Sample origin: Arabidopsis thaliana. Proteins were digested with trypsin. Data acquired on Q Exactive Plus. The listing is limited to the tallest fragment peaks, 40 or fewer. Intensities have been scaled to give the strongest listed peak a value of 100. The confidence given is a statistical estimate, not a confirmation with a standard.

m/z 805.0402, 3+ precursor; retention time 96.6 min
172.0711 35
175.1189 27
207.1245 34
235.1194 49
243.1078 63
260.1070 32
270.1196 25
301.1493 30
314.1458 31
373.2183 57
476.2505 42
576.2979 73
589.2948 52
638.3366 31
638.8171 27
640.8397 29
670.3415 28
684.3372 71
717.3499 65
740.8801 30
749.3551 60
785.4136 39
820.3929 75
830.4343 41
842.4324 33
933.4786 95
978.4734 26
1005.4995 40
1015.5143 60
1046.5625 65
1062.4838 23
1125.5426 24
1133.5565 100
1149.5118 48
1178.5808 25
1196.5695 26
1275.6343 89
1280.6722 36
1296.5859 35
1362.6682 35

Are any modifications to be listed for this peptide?
Modifications to report: none.

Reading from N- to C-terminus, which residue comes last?
Arginine [R].

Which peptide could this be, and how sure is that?
MQSQYGPMQSPYGQLQSEPTR, probable, 90%

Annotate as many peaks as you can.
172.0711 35 none
175.1189 27 y1
207.1245 34 none
235.1194 49 none
243.1078 63 none
260.1070 32 b2
270.1196 25 none
301.1493 30 none
314.1458 31 none
373.2183 57 y3
476.2505 42 none
576.2979 73 none
589.2948 52 y5
638.3366 31 none
638.8171 27 none
640.8397 29 none
670.3415 28 none
684.3372 71 none
717.3499 65 y6
740.8801 30 none
749.3551 60 none
785.4136 39 none
820.3929 75 none
830.4343 41 y7
842.4324 33 none
933.4786 95 none
978.4734 26 none
1005.4995 40 none
1015.5143 60 y9
1046.5625 65 none
1062.4838 23 none
1125.5426 24 none
1133.5565 100 none
1149.5118 48 none
1178.5808 25 y10
1196.5695 26 none
1275.6343 89 y11
1280.6722 36 none
1296.5859 35 none
1362.6682 35 y12

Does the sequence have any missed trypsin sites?
No site was missed.